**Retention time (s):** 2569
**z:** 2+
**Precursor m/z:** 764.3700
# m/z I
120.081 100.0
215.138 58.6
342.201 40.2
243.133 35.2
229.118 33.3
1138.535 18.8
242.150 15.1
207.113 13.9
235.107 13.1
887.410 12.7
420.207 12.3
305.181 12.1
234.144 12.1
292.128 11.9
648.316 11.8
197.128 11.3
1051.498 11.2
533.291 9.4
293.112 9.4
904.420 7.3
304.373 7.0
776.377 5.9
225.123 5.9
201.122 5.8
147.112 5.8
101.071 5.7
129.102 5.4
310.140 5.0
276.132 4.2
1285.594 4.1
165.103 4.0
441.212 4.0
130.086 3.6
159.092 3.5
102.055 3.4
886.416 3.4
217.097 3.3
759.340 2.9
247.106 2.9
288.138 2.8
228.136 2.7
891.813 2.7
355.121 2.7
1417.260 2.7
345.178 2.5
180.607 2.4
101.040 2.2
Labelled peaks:
m/z 147.112: y1 +K
m/z 234.144: y2 +S
m/z 305.181: y3 +A
m/z 420.207: y4 +D
m/z 533.291: y5 +L
m/z 648.316: y6 +D
m/z 776.377: y7 +Q
m/z 1051.498: y9 +FQ
m/z 1138.535: y10 +S
m/z 1285.594: y11 +F
m/z 243.133: b2 +EL
m/z 129.102: y1-18
m/z 130.086: y1-17
m/z 886.416: y8-18
m/z 887.410: y8-17
m/z 225.123: b2-18
m/z 102.055: a1
m/z 215.138: a2
m/z 201.122: int(DL-28)
m/z 207.113: int(FS-28)
m/z 217.097: int(FS-18)
m/z 229.118: int(DL)
m/z 235.107: int(FS)
m/z 276.132: int(FQ)
m/z 101.071: imm. Q
m/z 120.081: imm. F
Rank 1: ELFSFQQDLDASK
Confidence: almost certain, 99%
Modified residues: none
Calculated mass: 1526.7253 Da
Explained intensity: 74%
Bonds covered: 10 of 12
Measured neutral mass: 1526.725 Da
Order not shown by the fragments: E1-L2, F5-Q6

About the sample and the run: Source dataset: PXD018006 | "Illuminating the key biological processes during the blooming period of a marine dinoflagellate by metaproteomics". The biological source of the sample is Prorocentrum donghaiense. Sample details: material: cells (field phytoplankton); setting: coastal sea, dinoflagellate bloom area; extract: tryptic peptides, high-pH reversed-phase fraction. Protease for the digest: trypsin. Mass spectrometer: Q Exactive HF. Fragmentation method: HCD.